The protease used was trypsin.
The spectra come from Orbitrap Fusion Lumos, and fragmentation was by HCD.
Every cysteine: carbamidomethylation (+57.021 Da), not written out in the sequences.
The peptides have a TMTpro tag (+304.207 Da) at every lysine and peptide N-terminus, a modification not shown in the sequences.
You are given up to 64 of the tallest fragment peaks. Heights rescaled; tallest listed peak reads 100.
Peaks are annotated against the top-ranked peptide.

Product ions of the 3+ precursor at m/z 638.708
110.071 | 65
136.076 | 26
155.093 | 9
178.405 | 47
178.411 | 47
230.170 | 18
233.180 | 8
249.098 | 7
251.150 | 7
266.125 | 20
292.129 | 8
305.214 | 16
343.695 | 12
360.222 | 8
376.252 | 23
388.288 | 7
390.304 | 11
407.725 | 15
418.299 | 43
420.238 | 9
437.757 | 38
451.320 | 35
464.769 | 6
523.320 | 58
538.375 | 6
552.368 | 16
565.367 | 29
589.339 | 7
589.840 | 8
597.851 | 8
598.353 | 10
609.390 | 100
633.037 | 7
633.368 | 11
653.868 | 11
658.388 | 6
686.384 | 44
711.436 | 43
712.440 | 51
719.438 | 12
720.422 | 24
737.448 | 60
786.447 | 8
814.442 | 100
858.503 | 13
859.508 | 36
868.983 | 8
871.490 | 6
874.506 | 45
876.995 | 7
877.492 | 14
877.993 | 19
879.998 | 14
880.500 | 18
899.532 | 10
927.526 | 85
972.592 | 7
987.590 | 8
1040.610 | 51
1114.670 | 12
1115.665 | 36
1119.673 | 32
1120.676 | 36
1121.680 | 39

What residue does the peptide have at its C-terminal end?
Lysine, i.e. K.

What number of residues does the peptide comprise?
11 residues long.

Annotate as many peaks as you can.
451.320 (y1 +K); 552.368 (y2 +T); 609.390 (y3 +G); 737.448 (y4 +Q); 874.506 (y5 +H); 437.757 (y5++); 987.590 (y6 +I); 376.252 (b1 +A); 523.320 (b2 +F); 686.384 (b3 +Y); 814.442 (b4 +Q); 927.526 (b5 +L); 1040.610 (b6 +I); 589.339 (b7++ +H); 719.438 (y4-H2O); 720.422 (y4-NH3); 360.222 (y4-H2O++); 658.388 (a3); 786.447 (a4); 899.532 (a5); 633.037 (prec-NH3+++); 251.150 (internal IH); 266.125 (internal HQ); 292.129 (internal YQ); 110.071 (imm H); 136.076 (imm Y); 305.214 (cleaved tag); 589.840 (b7++ 13C); 633.368 (prec-NH3+++ 13C)

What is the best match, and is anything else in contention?
AFYQLIHQGTK [0.99]